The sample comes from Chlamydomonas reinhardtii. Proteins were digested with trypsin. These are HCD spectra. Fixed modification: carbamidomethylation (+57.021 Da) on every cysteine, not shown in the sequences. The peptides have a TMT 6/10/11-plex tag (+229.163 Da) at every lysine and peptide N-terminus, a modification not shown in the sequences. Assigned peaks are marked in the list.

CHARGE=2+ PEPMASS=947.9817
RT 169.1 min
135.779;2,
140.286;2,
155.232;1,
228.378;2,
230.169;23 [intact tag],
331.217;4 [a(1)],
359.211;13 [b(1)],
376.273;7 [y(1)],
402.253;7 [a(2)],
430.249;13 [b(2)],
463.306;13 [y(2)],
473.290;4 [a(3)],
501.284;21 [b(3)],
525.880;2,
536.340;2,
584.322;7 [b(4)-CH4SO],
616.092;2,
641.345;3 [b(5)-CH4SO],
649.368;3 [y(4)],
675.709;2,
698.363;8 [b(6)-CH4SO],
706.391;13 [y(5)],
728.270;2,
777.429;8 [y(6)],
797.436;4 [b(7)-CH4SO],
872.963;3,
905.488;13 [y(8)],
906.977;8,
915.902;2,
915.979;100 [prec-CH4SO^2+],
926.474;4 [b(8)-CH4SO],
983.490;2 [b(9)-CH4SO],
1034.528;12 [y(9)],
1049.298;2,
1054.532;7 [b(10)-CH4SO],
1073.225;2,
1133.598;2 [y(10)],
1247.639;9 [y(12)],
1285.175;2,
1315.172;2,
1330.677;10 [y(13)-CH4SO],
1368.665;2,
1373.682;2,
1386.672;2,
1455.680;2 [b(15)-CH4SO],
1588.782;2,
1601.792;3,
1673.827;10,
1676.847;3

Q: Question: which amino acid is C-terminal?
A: Lysine, symbol K.

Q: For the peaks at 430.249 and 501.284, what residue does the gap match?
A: For a gap of 71.035, the match is alanine (A), with residue mass 71.037.

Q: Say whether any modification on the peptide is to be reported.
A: Yes (oxidation on M4).

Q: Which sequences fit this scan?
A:
  EAAM(+15.99)GGVEGAAGGESK	high